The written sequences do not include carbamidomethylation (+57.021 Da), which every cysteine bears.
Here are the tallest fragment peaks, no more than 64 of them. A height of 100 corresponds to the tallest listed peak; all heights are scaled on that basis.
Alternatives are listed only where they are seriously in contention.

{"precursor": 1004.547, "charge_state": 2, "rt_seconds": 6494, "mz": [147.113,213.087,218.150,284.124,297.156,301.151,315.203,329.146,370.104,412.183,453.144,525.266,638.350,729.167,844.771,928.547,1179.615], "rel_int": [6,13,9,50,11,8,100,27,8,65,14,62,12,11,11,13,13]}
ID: [+27.9949]-SPAQILQWQVLSNTVPAK
How sure: 85%
Alternative assignments: none close
Modifications: formylation on the N-terminus
Chemical formula: C91H146N24O27
Matched intensity: 82%
Bond coverage: 10 of 17
Species: Bos taurus
Residues the ladder does not order: S1-P2, Q7-Q9, L11-V15
Annotation: 147.113 y1, 218.150 y2, 315.203 y3, 928.547 y9, 213.087 b2, 284.124 b3, 412.183 b4, 525.266 b5, 638.350 b6, 1179.615 b10, 297.156 int. PAQ

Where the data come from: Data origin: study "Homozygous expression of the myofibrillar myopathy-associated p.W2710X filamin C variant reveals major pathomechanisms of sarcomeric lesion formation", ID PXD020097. The sample was taken from Mus musculus. The sample: material: soleus muscle fiber sarcoplasm, laser-microdissected; extract: tryptic digest. For digestion, trypsin was used. For these measurements the instrument was Q Exactive.